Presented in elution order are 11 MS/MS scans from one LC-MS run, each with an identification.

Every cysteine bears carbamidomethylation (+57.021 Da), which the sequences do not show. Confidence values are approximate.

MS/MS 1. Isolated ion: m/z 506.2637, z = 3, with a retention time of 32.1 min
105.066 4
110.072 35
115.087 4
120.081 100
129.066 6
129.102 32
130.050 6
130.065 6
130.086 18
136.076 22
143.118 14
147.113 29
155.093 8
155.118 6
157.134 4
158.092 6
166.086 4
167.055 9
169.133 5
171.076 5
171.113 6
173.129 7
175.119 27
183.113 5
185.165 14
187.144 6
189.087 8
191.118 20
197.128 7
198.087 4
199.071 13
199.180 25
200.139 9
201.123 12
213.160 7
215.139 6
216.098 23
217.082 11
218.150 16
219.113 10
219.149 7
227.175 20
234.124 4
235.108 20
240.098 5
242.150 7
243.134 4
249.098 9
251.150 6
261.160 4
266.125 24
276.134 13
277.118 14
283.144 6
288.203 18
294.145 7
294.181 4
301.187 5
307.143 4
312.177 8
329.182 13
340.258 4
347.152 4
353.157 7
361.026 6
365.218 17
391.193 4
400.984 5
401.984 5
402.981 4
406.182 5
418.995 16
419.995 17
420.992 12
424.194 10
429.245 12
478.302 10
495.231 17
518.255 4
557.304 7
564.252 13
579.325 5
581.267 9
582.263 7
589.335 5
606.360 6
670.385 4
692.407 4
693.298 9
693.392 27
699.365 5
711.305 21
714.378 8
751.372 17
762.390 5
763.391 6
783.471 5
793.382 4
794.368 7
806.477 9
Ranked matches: {"HQSAASELSQLFAK": "firm"}
Mods: none; Matched intensity: 42%; Order not fixed by the main ion series: H1-Q2
Peak assignments:
ion	m/z
H immonium	110.072
F immonium	120.081
y1-18	129.102
y1-17	130.086
y1	147.113
y3(2+)	183.113
y2-18	200.139
y2-17	201.123
y2	218.150
b2-17	249.098
b2	266.125
internal-LSQ	329.182
b7-18(2+)	347.152
b3	353.157
y3	365.218
b4-18	406.182
b4	424.194
y4	478.302
b5	495.231
b6-18	564.252
b6	582.263
y5-17	589.335
y5	606.360
b7-18	693.298
y6	693.392
b7	711.305
y7	806.477

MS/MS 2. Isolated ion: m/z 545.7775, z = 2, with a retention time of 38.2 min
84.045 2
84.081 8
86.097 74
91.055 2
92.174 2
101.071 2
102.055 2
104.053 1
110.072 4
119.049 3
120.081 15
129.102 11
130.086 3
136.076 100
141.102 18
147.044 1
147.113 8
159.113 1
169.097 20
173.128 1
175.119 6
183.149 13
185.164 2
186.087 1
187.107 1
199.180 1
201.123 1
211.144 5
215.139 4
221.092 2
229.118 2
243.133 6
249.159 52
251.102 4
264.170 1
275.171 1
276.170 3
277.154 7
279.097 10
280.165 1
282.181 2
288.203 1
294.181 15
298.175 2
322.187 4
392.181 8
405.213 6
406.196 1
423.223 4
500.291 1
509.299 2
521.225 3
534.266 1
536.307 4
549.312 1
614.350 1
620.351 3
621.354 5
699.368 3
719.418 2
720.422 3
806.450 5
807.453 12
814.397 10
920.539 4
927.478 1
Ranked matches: {"YIDYLEFK": "firm"}
Mods: none; Matched intensity: 72%; Order not fixed by the main ion series: none
Peak assignments:
ion	m/z
E-18 immonium	84.045
K-17 immonium	84.081
L/I immonium	86.097
E immonium	102.055
F immonium	120.081
y1-18	129.102
y1-17	130.086
Y immonium	136.076
y1	147.113
internal-ID-28	201.123
internal-LE-28	215.139
internal-ID	229.118
internal-LE	243.133
a2	249.159
internal-DY-28	251.102
y2-18	276.170
b2	277.154
internal-DY	279.097
y2	294.181
b3	392.181
y3-18	405.213
y3-17	406.196
y3	423.223
internal-DYLE	521.225
y4	536.307
y5	699.368
y6	814.397
y7	927.478
Likely co-fragmented peptide: APISVANFIR (2+), giving b2 169.097, y1 175.119, b3 282.181, y2 288.203, y4 549.312, y5 620.351, y6 719.418, y7 806.450

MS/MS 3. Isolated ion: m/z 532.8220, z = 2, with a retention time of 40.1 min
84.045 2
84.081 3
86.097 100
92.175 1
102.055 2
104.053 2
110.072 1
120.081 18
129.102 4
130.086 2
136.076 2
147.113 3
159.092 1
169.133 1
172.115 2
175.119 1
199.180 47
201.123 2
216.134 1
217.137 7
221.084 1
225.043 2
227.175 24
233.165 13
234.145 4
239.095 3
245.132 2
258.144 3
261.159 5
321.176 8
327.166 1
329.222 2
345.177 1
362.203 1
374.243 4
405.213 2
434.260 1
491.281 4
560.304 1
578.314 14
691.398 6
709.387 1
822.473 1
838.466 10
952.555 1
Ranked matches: {"ILFISGLSSK": "firm"}
Mods: none; Matched intensity: 88%; Order not fixed by the main ion series: none
Peak assignments:
ion	m/z
K-17 immonium	84.081
L/I immonium	86.097
F immonium	120.081
y1-18	129.102
y1-17	130.086
y1	147.113
a2	199.180
internal-IS	201.123
y2-18	216.134
b2	227.175
internal-LF-28	233.165
y2	234.145
internal-ISG	258.144
internal-LF	261.159
y3	321.176
internal-SGLS	345.177
b3	374.243
internal-FISG	405.213
y4	434.260
y5	491.281
y6-18	560.304
y6	578.314
y7	691.398
y8	838.466

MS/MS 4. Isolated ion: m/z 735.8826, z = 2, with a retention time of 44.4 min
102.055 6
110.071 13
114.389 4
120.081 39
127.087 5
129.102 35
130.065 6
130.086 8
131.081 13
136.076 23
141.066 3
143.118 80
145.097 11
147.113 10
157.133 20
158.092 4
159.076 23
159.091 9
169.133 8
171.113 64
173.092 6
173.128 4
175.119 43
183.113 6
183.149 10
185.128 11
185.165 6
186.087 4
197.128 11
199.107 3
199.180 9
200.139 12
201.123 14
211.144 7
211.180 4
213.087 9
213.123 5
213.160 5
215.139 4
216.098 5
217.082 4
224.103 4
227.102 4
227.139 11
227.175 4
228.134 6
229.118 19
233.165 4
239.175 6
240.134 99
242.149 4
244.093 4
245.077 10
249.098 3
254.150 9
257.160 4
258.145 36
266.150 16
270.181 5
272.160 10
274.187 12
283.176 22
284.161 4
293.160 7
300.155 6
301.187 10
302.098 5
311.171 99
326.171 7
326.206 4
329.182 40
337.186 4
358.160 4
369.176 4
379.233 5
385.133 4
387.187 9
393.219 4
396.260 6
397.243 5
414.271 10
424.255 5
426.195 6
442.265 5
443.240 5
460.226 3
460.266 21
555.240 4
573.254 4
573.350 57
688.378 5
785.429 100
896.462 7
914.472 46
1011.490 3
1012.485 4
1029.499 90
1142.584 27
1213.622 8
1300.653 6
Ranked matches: {"GLSAIDEPDIWVR": "firm"}
Mods: none; Matched intensity: 73%; Order not fixed by the main ion series: G1-L2
Peak assignments:
ion	m/z
E immonium	102.055
internal-SA-28	131.081
internal-SA-18	141.066
a2	143.118
internal-AI-28	157.133
y1-17	158.092
internal-SA	159.076
W immonium	159.091
b2	171.113
internal-LS-28	173.128
y1	175.119
internal-LS-18	183.113
internal-AI	185.128
internal-EP-28	199.107
internal-LS	201.123
internal-PD	213.087
internal-DE-28	217.082
internal-EP	227.102
internal-ID	229.118
b3-18	240.134
internal-DE	245.077
internal-LSA-18	254.150
y2-17	257.160
b3	258.145
internal-LSA	272.160
y2	274.187
internal-AID	300.155
a4	301.187
b4-18	311.171
internal-PDI	326.171
b4	329.182
internal-IDE	358.160
internal-SAID	387.187
y6(2+)	393.219
a5	414.271
b5-18	424.255
b5	442.265
y3-17	443.240
y3	460.266
y4	573.350
y5	688.378
y6	785.429
y7-18	896.462
y7	914.472
b10	1011.490
b10 M+1	1012.485
y8	1029.499
y9	1142.584
y10	1213.622
y11	1300.653

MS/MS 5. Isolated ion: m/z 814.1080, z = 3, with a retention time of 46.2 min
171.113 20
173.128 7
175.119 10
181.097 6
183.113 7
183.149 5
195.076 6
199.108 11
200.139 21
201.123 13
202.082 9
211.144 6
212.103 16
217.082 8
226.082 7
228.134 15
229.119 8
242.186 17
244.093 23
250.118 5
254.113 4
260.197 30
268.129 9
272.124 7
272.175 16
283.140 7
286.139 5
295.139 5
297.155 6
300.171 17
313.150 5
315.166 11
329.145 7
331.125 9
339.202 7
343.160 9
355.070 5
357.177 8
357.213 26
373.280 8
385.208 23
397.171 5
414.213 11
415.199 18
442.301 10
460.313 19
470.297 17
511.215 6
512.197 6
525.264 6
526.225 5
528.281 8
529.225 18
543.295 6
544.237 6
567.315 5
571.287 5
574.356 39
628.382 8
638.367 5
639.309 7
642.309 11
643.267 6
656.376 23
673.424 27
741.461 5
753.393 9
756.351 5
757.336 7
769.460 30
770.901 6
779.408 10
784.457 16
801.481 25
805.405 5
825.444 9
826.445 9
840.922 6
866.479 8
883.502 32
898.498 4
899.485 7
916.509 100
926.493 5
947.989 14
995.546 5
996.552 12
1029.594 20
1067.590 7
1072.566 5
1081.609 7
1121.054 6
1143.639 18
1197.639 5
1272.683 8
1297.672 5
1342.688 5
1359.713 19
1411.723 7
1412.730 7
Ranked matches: {"LKDIWINPTSENIDQVNSILK": "firm"}
Mods: none; Matched intensity: 78%; Order not fixed by the main ion series: L1-K2, P8-T9, L20-K21
Peak assignments:
ion	m/z
internal-PT-28	171.113
internal-SI-28	173.128
internal-PT-18	181.097
internal-SI-18	183.113
internal-PT	199.108
internal-IN-28	200.139
internal-SI	201.123
internal-NS	202.082
internal-NP	212.103
internal-SE	217.082
internal-EN-18	226.082
internal-IN	228.134
internal-DI	229.119
b2	242.186
internal-EN	244.093
y2	260.197
internal-PTS-18	268.129
internal-IW-28	272.175
internal-PTS	286.139
internal-NPT-18	295.139
internal-NSI-18	297.155
internal-IW	300.171
internal-NPT	313.150
internal-NSI	315.166
internal-SEN	331.125
b3-18	339.202
internal-NID	343.160
internal-ENI	357.177
b3	357.213
y3	373.280
internal-WIN	414.213
internal-DIW	415.199
y4-18	442.301
y4	460.313
b4	470.297
internal-DIWI	528.281
internal-PTSEN	529.225
internal-KDIW	543.295
y5	574.356
a5	628.382
b5-18	638.367
internal-PTSENI	642.309
b5	656.376
y6	673.424
a6	741.461
b6	769.460
y14-17(2+)	770.901
y14(2+)	779.408
y7-17	784.457
y7	801.481
b7-17	866.479
b7	883.502
y8-18	898.498
y8-17	899.485
y8	916.509
y9	1029.594
b9	1081.609
y10	1143.639
y11	1272.683
b11	1297.672
y12-17	1342.688
y12	1359.713
b12	1411.723
b12 M+1	1412.730

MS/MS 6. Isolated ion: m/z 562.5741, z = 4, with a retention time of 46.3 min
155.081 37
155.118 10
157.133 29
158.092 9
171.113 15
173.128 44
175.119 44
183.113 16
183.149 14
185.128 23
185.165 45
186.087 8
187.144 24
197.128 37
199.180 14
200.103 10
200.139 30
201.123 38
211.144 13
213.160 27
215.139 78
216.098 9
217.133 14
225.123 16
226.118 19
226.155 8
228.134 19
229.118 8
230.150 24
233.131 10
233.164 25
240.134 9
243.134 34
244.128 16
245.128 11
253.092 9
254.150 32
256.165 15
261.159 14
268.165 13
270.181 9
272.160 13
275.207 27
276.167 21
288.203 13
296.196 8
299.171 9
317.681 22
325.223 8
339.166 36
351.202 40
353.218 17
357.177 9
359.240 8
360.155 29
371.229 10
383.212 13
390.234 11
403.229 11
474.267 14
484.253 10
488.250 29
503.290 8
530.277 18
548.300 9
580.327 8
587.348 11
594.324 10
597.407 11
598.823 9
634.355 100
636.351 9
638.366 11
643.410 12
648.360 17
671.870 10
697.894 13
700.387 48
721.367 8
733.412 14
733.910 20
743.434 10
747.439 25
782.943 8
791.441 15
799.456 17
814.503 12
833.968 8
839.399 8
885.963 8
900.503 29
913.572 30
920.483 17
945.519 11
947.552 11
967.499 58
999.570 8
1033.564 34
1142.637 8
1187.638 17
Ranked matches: {"IEAQLIHDLPGITVIPFDKK": "firm"}
Mods: none; Matched intensity: 28%; Order not fixed by the main ion series: I1-E2, A3-H7, P10-G11, T13-V14, P16-F17
Peak assignments:
ion	m/z
a2	215.139
b2-18	225.123
b2	243.134
internal-GIT-18	254.150
internal-LPG	268.165
internal-GIT	272.160
y2	275.207
y5(2+)	317.681
internal-PFD	360.155
internal-GITV	371.229
y3	390.234
b7(2+)	403.229
internal-PFDK	488.250
b11(2+)	594.324
y5	634.355
y6	747.439
b8	920.483
y8	947.552
b9	1033.564
b11	1187.638

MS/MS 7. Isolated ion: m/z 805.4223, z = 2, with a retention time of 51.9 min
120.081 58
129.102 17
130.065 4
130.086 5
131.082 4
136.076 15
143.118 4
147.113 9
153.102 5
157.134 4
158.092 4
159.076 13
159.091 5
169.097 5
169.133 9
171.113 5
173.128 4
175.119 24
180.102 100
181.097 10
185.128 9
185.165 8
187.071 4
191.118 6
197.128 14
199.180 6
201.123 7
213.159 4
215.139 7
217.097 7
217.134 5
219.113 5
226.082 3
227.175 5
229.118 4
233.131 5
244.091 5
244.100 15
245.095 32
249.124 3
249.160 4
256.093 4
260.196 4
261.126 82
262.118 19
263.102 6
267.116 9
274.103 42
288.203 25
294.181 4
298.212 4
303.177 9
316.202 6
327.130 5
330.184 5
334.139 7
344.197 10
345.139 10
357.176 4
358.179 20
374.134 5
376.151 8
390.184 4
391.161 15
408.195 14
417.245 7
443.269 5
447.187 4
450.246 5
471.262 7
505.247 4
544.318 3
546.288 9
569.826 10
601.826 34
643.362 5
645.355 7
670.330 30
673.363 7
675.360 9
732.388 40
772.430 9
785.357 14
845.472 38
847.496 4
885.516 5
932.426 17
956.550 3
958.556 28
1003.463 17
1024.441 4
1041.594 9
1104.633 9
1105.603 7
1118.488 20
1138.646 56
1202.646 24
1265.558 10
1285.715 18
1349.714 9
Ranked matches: {"IM[+15.9949]FPM[+15.9949]IISVEEIR": "firm"}
Mods: oxidation on M2 and oxidation on M5; Matched intensity: 45%; Order not fixed by the main ion series: I1-M2
Peak assignments:
ion	m/z
F immonium	120.081
y1-17	158.092
y1	175.119
b2-64	197.128
a2	233.131
b2	261.126
y2	288.203
b3-64	344.197
internal-PM[+15.9949]I	358.179
b3-18	390.184
b3	408.195
y3	417.245
internal-PM[+15.9949]II	471.262
b4	505.247
y4	546.288
y10-64(2+)	569.826
y10(2+)	601.826
y11-64(2+)	643.362
y5	645.355
y11(2+)	675.360
y6	732.388
y7	845.472
y8	958.556
y9-64	1041.594
y10-64	1138.646
y10	1202.646
y11-64	1285.715
y11	1349.714
Likely co-fragmented peptide: TGDAFDAFDGYFGAR (2+), giving b2 159.076, b3 274.103, y3 303.177, b4 345.139, y4 450.246, y6 670.330, y7 785.357, y8 932.426, y9 1003.463, y10 1118.488, y11 1265.558

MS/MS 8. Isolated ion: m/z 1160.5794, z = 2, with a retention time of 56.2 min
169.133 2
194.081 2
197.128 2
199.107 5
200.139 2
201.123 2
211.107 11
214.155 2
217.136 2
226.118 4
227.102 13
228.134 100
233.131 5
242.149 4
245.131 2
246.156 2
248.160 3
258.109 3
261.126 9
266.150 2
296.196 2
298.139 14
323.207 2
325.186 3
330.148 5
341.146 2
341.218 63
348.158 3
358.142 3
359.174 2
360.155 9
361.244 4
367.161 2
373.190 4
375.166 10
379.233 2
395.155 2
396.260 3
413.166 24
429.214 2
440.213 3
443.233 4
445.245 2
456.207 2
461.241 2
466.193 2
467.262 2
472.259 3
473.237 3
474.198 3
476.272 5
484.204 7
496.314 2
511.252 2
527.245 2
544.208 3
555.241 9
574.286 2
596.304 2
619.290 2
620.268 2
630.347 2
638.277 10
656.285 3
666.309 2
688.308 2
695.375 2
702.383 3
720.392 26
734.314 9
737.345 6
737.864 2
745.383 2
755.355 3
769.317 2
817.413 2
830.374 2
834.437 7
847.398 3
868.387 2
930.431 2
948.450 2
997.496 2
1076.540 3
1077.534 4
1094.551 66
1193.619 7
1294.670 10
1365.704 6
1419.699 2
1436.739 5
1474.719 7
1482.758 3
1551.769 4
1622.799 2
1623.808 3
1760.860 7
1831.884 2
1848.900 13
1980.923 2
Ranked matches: {"VQIMPEADAATVPYNPFDLTK": "firm"}
Mods: none; Matched intensity: 78%; Order not fixed by the main ion series: V1-Q2, P5-E6, P16-F17, T20-K21
Peak assignments:
ion	m/z
internal-VP-28	169.133
internal-VP	197.128
internal-PE-28	199.107
a2	200.139
internal-TV	201.123
b2-17	211.107
internal-QI-28	214.155
internal-IM-28	217.136
internal-PE	227.102
b2	228.134
internal-QI	242.149
internal-IM	245.131
y2	248.160
internal-ADA	258.109
internal-PEA	298.139
b3-18	323.207
b3	341.218
internal-MPE	358.142
internal-NPF	359.174
internal-PFD	360.155
y3	361.244
internal-QIM	373.190
internal-PYN	375.166
internal-PEAD	413.166
internal-TVPY	461.241
b4	472.259
internal-PFDL	473.237
internal-NPFD	474.198
y4	476.272
internal-PEADA	484.204
internal-PEADAA	555.241
internal-PFDLT	574.286
internal-PYNPF	619.290
y6-18	702.383
y6	720.392
internal-PYNPFD	734.314
y7-17	817.413
y7	834.437
y8	997.496
y9-18	1076.540
y9-17	1077.534
y9	1094.551
y10	1193.619
y11	1294.670
y12	1365.704
y13	1436.739
y14	1551.769
y15	1622.799
y15 M+1	1623.808
y17-17	1831.884
y17	1848.900

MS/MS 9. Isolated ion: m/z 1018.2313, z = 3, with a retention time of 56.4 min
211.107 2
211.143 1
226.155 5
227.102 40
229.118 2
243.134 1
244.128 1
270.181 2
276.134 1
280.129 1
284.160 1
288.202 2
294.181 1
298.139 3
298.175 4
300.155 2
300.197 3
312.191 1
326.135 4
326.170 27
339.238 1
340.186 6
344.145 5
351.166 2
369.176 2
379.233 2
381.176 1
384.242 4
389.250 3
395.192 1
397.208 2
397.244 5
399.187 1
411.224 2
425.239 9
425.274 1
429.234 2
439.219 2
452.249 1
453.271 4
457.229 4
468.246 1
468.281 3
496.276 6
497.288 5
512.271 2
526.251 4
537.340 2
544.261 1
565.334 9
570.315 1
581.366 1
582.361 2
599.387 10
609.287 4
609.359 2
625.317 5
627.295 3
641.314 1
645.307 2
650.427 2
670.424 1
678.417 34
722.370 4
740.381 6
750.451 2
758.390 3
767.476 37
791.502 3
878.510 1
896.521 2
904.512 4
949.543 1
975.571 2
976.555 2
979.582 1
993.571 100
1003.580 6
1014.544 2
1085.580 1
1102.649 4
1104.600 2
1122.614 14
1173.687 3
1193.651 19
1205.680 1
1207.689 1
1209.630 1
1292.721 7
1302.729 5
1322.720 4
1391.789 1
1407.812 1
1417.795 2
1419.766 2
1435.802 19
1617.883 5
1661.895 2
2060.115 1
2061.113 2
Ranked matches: {"EVDLSTIPKPEIIPEVVAEPEPAPITIR": "firm"}
Mods: none; Matched intensity: 85%; Order not fixed by the main ion series: E1-V2, P8-E11, P14-E15, P24-I25, I27-R28
Peak assignments:
ion	m/z
b2-18	211.107
internal-IP	211.143
internal-PK	226.155
internal-PE	227.102
b2	229.118
internal-EI	243.134
internal-VVA	270.181
internal-AEP-18	280.129
y2	288.202
internal-TIP-18	294.181
internal-AEP	298.139
internal-VAE	300.155
y5(2+)	300.197
internal-TIP	312.191
b3-18	326.135
internal-PEV	326.170
internal-IPK	339.238
internal-PEI	340.186
b3	344.145
internal-PAPI	379.233
y7(2+)	384.242
y3	389.250
internal-PEPA	395.192
internal-VAEP	397.208
internal-PEVV	425.239
internal-PITI	425.274
a4	429.234
b4-18	439.219
internal-PKPE	452.249
internal-PEII	453.271
b4	457.229
internal-KPEI	468.281
internal-PEVVA	496.276
y9(2+)	497.288
b5-18	526.251
b5	544.261
internal-PKPEI	565.334
y5-17	582.361
y5	599.387
internal-PEVVAE	625.317
b6-18	627.295
b6	645.307
y6	670.424
internal-PKPEII	678.417
b7-18	740.381
y7-17	750.451
b7	758.390
y7	767.476
y8-18	878.510
y8	896.521
y9	993.571
y10-18	1104.600
y10	1122.614
y11	1193.651
b11	1209.630
y12	1292.721
b12	1322.720
y13	1391.789
a13	1407.812
b13-18	1417.795
b13	1435.802
y15	1617.883
b15	1661.895
b19	2060.115
b19 M+1	2061.113

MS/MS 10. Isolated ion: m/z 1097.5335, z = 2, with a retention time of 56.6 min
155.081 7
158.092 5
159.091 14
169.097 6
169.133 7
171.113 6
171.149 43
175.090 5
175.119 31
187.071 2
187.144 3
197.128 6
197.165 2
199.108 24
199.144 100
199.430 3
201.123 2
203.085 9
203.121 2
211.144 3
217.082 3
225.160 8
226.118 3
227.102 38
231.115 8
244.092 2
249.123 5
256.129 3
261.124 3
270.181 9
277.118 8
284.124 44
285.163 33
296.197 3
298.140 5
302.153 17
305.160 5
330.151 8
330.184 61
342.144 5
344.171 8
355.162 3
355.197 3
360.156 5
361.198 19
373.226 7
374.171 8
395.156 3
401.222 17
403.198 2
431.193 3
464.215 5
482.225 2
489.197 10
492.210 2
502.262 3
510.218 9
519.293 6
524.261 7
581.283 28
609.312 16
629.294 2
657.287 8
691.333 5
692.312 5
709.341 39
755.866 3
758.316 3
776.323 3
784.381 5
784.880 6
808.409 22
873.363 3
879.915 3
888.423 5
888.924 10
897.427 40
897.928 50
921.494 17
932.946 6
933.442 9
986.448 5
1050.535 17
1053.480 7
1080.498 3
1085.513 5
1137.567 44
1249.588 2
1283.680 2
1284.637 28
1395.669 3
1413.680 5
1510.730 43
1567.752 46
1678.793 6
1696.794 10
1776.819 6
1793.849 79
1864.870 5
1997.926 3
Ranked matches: {"VVMAPEGPEFSELVQGYWR": "firm"}
Mods: none; Matched intensity: 83%; Order not fixed by the main ion series: none
Peak assignments:
ion	m/z
internal-GP	155.081
y1-17	158.092
W immonium	159.091
internal-AP	169.097
a2	171.149
internal-MA-28	175.090
y1	175.119
internal-EG	187.071
internal-PE-28	199.108
b2	199.144
internal-MA	203.085
internal-VM-28	203.121
internal-SE	217.082
internal-PE	227.102
internal-VM	231.115
internal-EF-28	249.123
internal-EF	277.118
internal-PEG	284.124
internal-APE	298.140
internal-VMA	302.153
b3	330.184
y2-17	344.171
internal-APEG	355.162
y2	361.198
a4	373.226
internal-PEF	374.171
b4	401.222
internal-GPEF	431.193
internal-PEGPE	510.218
y3	524.261
y4	581.283
internal-PEGPEF	657.287
y5-17	692.312
y5	709.341
y12(2+)	755.866
y13(2+)	784.381
y13(2+) M+1	784.880
y6	808.409
y15-18(2+)	888.423
y15-18(2+) M+1	888.924
y15(2+)	897.427
y15(2+) M+1	897.928
y7	921.494
y16(2+)	932.946
y16(2+) M+1	933.442
y8	1050.535
y9	1137.567
y10	1284.637
y11-18	1395.669
y11	1413.680
y12	1510.730
y13	1567.752
y14-18	1678.793
y14	1696.794
y15-17	1776.819
y15	1793.849
y16	1864.870

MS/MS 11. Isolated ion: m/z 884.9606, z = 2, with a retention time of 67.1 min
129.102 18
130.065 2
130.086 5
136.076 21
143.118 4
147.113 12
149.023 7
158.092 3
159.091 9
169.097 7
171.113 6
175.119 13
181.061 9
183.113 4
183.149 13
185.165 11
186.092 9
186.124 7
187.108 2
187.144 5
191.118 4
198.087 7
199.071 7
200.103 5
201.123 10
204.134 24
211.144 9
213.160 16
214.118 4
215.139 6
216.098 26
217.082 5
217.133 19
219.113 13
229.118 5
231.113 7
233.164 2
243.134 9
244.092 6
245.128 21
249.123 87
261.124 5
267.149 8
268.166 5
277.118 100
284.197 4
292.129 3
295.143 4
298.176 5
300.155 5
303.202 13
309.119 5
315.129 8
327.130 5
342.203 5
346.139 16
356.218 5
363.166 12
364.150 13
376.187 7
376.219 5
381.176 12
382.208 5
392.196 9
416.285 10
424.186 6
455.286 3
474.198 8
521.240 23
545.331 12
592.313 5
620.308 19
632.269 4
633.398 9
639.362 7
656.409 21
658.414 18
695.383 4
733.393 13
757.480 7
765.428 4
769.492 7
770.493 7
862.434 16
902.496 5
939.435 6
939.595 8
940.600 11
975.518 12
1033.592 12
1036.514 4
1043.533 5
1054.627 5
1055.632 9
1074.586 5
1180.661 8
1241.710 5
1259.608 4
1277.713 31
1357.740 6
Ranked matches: {"FESQPFFEVLELVGK": "firm"}
Mods: none; Matched intensity: 47%; Order not fixed by the main ion series: F1-E2, F7-E8
Peak assignments:
ion	m/z
y1-18	129.102
y1-17	130.086
y1	147.113
y2-18	186.124
y2-17	187.108
y2	204.134
a2	249.123
b2	277.118
y3	303.202
internal-EVL	342.203
b3-18	346.139
internal-LEL	356.218
b3	364.150
internal-FEV	376.187
internal-PFF	392.196
y4	416.285
internal-FFE	424.186
internal-VLEL	455.286
b4-18	474.198
internal-PFFE	521.240
y5	545.331
internal-PFFEV	620.308
y11(2+)	639.362
y6	658.414
internal-PFFEVL	733.393
y7	757.480
y9	1033.592
y10	1180.661
y11	1277.713
Likely co-fragmented peptide: IVAQDWDGIIPSLLAR (2+), giving y1 175.119, b2 213.160, b3 284.197, y6 656.409, y7 769.492, y9 939.595, y10 1054.627

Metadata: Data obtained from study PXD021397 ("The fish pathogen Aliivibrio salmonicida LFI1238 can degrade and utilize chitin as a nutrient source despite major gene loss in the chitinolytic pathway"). Organism(s): Aliivibrio salmonicida LFI1238. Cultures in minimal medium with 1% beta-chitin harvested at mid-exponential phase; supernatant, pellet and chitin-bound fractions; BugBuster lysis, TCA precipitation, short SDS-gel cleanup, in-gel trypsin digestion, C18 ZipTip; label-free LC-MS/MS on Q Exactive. Recorded for this sample: strain: LFI1238; medium: minimal medium with 1% beta-chitin as sole carbon source; time: mid-exponential phase. Digestion: trypsin. The instrument in this experiment was Q Exactive; ions were fragmented by HCD.